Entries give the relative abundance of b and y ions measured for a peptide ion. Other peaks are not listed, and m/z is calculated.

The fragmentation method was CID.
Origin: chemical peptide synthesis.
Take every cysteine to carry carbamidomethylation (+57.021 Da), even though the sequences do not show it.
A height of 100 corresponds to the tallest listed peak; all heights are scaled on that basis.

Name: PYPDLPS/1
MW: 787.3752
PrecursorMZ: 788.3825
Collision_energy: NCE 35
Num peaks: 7
261.12 3 b2
316.19 3 y3
473.20 13 b4
528.27 43 y5
586.29 100 b5
683.34 5 b6
691.33 2 y6

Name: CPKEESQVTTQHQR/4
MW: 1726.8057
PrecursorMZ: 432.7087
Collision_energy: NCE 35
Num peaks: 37
147.42 2 y3^3
175.12 14 y1
220.62 10 y3^2
258.09 5 b2
284.65 5 y4^2
290.49 10 y7^3
303.18 19 y2
322.64 10 b5^2
333.18 5 y8^3
335.17 31 y5^2
362.19 10 y9^3
366.16 38 b6^2
385.70 100 y6^2
386.19 45 b3
405.20 12 y10^3
435.23 2 y7^2
440.24 33 y3
448.22 5 y11^3
475.89 7 b12^3
479.72 14 b8^2
490.91 67 y12^3
499.26 45 y8^2
515.23 10 b4
518.57 12 b13^3
523.27 24 y13^3
530.24 5 b9^2
542.78 21 y9^2
568.30 17 y4
580.77 5 b10^2
607.30 5 y10^2
644.27 17 b5
669.34 17 y5
671.82 2 y11^2
713.33 5 b12^2
731.30 7 b6
770.39 5 y6
859.36 7 b7

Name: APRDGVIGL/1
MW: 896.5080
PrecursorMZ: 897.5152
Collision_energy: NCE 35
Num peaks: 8
325.20 7 b3
440.23 37 b4
497.25 2 b5
596.32 10 b6
709.40 11 b7
729.43 100 y7
766.42 26 b8
826.48 9 y8

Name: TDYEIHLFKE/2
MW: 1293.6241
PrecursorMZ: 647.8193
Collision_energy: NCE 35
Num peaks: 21
217.08 6 b2
276.16 24 y2
380.15 8 b3
393.73 2 y6^2
423.22 25 y3
458.25 3 y7^2
509.19 20 b4
510.25 5 b8^2
536.31 24 y4
539.78 100 y8^2
574.29 24 b9^2
597.30 18 y9^2
622.27 17 b5
673.37 37 y5
759.33 22 b6
786.45 33 y6
872.41 34 b7
915.49 18 y7
1019.48 67 b8
1078.56 22 y8
1147.58 8 b9

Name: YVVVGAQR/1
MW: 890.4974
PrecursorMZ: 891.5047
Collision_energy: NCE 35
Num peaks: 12
263.14 58 b2
303.18 9 y2
362.21 100 b3
374.21 47 y3
431.24 60 y4
461.28 38 b4
518.30 13 b5
530.30 64 y5
589.33 51 b6
629.37 55 y6
717.39 49 b7
728.44 20 y7

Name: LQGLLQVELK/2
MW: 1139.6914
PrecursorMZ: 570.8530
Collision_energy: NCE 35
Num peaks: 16
242.15 24 b2
260.20 4 y2
299.17 7 b3
389.24 5 y3
412.26 9 b4
488.31 7 y4
514.31 11 y9^2
525.34 4 b5
616.37 13 y5
653.40 3 b6
729.45 31 y6
752.47 4 b7
842.53 5 y7
881.51 6 b8
899.56 100 y8
994.59 4 b9

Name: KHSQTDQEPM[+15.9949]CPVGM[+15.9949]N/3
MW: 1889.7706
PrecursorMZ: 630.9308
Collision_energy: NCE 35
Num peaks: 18
280.10 2 y2
337.12 9 y3
349.17 6 b6^2
413.20 4 b7^2
477.72 28 b8^2
533.24 7 y5
582.30 1 b5
599.76 16 b10^2
679.78 11 b11^2
693.27 6 y6
697.33 2 b6
777.84 91 b13^2
806.35 27 b14^2
879.87 100 b15^2
937.36 15 y8
954.43 6 b8
1066.40 2 y9
1194.46 1 y10

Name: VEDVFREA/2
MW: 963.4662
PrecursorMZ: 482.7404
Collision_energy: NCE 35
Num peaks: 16
219.10 3 y2
229.12 39 b2
344.15 17 b3
368.68 5 y6^2
373.70 2 b6^2
375.20 14 y3
433.21 3 y7^2
438.22 41 b7^2
443.21 21 b4
522.27 45 y4
590.28 5 b5
621.34 15 y5
736.36 100 y6
746.38 12 b6
865.41 5 y7
875.43 2 b7

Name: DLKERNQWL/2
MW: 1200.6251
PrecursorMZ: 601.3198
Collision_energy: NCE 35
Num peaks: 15
229.12 3 b2
318.18 7 y2
357.21 1 b3
378.70 2 b6^2
442.73 4 b7^2
486.26 6 b4
487.26 49 y7^2
535.77 37 b8^2
543.81 100 y8^2
642.36 4 b5
716.38 13 y5
756.40 3 b6
845.43 25 y6
884.46 17 b7
973.52 6 y7

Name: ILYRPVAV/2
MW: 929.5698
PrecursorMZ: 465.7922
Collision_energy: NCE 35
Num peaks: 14
189.12 6 y2
227.18 33 b2
352.71 11 y6^2
371.73 1 b6^2
385.24 6 y4
390.24 4 b3
407.25 31 b7^2
409.25 2 y7^2
541.35 6 y5
546.34 7 b4
704.41 100 y6
742.46 16 b6
813.50 18 b7
817.49 6 y7

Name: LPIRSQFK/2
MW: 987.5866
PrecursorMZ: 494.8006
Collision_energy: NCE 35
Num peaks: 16
147.11 3 y1
211.14 3 b2
294.18 6 y2
348.21 2 b6^2
389.73 3 y6^2
421.75 2 b7^2
422.24 2 y3
438.26 100 y7^2
480.33 11 b4
509.27 3 y4
567.36 2 b5
665.37 5 y5
695.42 13 b6
778.46 9 y6
842.49 18 b7
875.51 6 y7

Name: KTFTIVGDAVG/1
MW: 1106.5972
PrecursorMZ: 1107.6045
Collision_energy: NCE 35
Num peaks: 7
591.35 10 b5
630.35 1 y7
690.42 17 b6
747.44 4 b7
862.47 32 b8
933.50 35 b9
1032.57 100 b10

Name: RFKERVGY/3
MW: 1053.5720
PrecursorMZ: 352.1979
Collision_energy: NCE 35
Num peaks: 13
182.08 26 y1
239.10 9 y2
281.16 10 b4^2
304.18 18 b2
338.17 8 y3
359.21 12 b5^2
376.21 3 y6^2
408.75 13 b6^2
432.27 13 b3
437.26 100 b7^2
449.74 3 y7^2
494.27 12 y4
623.31 16 y5

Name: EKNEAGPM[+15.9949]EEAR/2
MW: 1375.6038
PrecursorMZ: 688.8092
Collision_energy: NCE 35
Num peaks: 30
246.16 10 y2
258.14 3 b2
315.15 5 b6^2
372.19 6 b3
374.67 2 y6^2
375.20 8 y3
403.18 2 y7^2
437.19 2 b8^2
438.70 1 y8^2
501.23 10 b4
503.22 1 y9^2
504.24 8 y4
560.24 3 y10^2
566.23 3 b10^2
572.27 10 b5
601.75 5 b11^2
624.29 23 y11^2
629.29 12 b6
651.28 5 y5
726.34 1 b7
748.33 30 y6
805.35 100 y7
873.38 2 b8
876.39 49 y8
1002.42 2 b9
1005.43 17 y9
1119.47 31 y10
1131.46 8 b10
1202.50 3 b11
1247.57 1 y11